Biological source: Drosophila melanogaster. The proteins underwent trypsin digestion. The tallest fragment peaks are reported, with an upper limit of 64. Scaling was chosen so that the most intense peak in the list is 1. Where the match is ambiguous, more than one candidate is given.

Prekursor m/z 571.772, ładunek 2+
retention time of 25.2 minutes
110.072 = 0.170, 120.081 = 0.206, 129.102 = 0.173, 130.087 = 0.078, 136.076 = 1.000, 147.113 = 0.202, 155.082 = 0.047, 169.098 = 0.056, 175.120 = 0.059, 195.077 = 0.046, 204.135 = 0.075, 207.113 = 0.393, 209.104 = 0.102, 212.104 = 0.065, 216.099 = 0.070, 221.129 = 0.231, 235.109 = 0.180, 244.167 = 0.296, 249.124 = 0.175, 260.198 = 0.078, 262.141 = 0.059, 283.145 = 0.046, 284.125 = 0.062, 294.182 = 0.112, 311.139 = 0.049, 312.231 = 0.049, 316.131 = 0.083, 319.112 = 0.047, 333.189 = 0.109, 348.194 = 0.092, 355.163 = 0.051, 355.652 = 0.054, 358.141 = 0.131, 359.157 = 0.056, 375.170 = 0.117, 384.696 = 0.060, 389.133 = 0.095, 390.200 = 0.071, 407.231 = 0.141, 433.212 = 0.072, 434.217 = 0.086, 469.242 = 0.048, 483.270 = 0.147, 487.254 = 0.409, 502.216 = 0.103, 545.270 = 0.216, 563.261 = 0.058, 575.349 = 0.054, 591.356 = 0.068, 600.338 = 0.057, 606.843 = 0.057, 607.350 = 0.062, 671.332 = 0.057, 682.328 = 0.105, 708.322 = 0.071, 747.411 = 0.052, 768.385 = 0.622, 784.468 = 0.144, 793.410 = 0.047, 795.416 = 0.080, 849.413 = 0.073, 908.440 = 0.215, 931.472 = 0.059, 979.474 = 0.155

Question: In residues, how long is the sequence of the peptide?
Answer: Peptide length = 10 residues.

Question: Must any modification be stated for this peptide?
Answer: Nope.

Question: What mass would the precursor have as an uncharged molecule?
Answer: The m/z less the proton mass (1.00728), all multiplied by 2, is 1141.529 Da.

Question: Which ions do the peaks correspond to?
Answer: 136.076 -> imm(Y); 207.113 -> a2; 244.167 -> y2; 908.440 -> y8; 147.113 -> y1; 235.109 -> b2; 129.102 -> y1-H2O; 979.474 -> y9; 407.231 -> y3; 389.133 -> internal ADSD; 348.194 -> internal ALY; 130.087 -> y1-NH3; 390.200 -> y3-NH3; 591.356 -> y5; 563.261 -> precursor-NH3^2+; 793.410 -> y7

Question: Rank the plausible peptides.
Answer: {"YADSDALYPK": "99%"}

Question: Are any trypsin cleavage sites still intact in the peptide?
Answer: Count: 0.